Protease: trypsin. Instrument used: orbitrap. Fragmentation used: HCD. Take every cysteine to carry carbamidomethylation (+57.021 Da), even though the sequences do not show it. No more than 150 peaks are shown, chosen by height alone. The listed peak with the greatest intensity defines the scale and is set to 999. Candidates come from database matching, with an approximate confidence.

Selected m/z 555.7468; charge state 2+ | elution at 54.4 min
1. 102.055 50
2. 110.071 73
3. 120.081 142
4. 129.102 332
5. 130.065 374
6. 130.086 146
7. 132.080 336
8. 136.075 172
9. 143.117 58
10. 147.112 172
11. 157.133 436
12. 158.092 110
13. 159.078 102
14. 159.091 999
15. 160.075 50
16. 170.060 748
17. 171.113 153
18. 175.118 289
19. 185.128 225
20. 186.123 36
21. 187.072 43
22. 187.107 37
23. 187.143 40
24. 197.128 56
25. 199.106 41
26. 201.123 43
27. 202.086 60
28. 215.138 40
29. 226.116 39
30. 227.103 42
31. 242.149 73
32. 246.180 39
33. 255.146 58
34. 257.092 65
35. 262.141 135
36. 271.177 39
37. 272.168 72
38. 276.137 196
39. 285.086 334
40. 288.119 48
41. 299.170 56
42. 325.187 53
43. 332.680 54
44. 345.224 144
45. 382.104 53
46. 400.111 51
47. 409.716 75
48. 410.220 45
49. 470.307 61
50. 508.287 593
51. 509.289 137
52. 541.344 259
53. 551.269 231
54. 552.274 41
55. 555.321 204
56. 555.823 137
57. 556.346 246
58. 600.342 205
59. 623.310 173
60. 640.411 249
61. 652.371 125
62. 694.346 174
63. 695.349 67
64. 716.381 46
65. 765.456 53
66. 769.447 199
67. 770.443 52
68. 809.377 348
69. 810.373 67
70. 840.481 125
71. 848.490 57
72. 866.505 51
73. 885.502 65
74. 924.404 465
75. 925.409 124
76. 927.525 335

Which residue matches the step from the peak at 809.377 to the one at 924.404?
Measured gap 115.027 versus residue mass 115.027: a match to aspartate (D).

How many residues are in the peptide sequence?
Residues: 9.

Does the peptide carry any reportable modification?
No modifications to list.

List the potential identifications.
WDDADYGLR 0.99

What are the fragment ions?
Y immonium at 136.075, y1-NH3+ at 158.092, W immonium at 159.091, y1+ at 175.118, y2-NH3+ at 271.177, y3+ at 345.224, y4+ at 508.287, y4+ M+1 at 509.289, y5+ at 623.310, y6+ at 694.346, y6+ M+1 at 695.349, y7+ at 809.377, y7+ M+1 at 810.373, y8+ at 924.404, y8+ M+1 at 925.409

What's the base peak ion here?
The signal at m/z 159.091 corresponds to W immonium, namely the immonium ion of tryptophan.